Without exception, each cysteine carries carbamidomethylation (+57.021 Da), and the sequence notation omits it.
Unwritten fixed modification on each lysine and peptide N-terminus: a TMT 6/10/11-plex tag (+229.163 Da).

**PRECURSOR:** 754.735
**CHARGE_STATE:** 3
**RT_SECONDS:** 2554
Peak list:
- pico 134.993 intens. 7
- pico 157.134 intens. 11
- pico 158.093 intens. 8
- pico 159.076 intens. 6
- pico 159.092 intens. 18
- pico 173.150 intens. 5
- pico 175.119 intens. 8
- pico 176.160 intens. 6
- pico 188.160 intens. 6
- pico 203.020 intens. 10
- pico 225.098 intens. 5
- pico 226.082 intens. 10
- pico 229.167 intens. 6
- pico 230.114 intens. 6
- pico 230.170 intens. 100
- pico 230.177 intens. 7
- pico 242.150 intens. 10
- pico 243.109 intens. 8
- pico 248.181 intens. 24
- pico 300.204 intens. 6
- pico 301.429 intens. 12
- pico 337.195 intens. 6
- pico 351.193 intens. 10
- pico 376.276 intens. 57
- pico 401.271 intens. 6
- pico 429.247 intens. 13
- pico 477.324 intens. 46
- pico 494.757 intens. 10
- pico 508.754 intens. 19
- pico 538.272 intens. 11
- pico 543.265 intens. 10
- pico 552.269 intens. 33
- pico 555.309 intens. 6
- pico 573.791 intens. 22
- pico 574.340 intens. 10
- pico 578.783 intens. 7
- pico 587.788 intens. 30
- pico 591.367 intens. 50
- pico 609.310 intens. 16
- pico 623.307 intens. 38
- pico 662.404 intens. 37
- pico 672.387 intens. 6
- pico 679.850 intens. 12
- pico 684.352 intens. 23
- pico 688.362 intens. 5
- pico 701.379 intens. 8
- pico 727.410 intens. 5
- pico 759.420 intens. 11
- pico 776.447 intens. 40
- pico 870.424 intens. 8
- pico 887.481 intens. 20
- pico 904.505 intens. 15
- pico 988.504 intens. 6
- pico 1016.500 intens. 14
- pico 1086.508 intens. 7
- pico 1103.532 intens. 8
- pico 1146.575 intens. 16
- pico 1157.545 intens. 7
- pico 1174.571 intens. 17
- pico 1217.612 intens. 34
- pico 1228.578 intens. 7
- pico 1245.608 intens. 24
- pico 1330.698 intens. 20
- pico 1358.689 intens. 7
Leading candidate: GREEWESAALQNANTK (0.99)
PTMs: only the fixed ones | Elemental formula: C91[13C]8H158N26[15N]2O32 | Explained intensity: 78% | Source protein: E3 ubiquitin-protein ligase UBR4 (Ubr4, A2AN08) | Observed mass: 2261.183 Da | Residues the ladder does not order: R2-E4, W5-E6
Peak labels: 230.170 [whole tag] | 376.276 [y1] | 591.367 [y3] | 477.324 [y2] | 776.447 [y5] | 623.307 [b9 2+] | 662.404 [y4] | 1217.612 [a9] | 552.269 [b7 2+] | 587.788 [b8 2+] | 1245.608 [b9] | 684.352 [b4-NH3] | 1330.698 [a10] | 887.481 [y6-NH3] | 508.754 [b6 2+] | 159.092 [W immonium] | 1174.571 [b8] | 1146.575 [a8] | 904.505 [y6] | 1016.500 [b6] | 679.850 [b10 2+] | 759.420 [y5-NH3] | 351.193 [b4 2+] | 574.340 [y3-NH3] | 242.150 [internal-LQ] | 543.265 [b7-H2O 2+] | 1103.532 [b7] | 243.109 [internal-QN] | 701.379 [b4] | 870.424 [b5-NH3] | 1157.545 [b8-NH3] | 1086.508 [b7-NH3] | 578.783 [b8-H2O 2+] | 1358.689 [b10] | 1228.578 [b9-NH3] | 988.504 [y15 2+] | 230.114 [internal-SAA] | 159.076 [internal-SA] | 555.309 [b3-NH3]

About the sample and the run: The sample was taken from Mus musculus. Sample conditions: run type: fraction series; material: hippocampus; time: 12 months of age; extract: RIPA-insoluble fraction (8 M urea, 2% SDS); tmt mix: wild type and N40K transgenic; fraction: 35. The enzyme used for digestion was trypsin. Spectra were acquired by HCD fragmentation; the instrument was Q Exactive HF.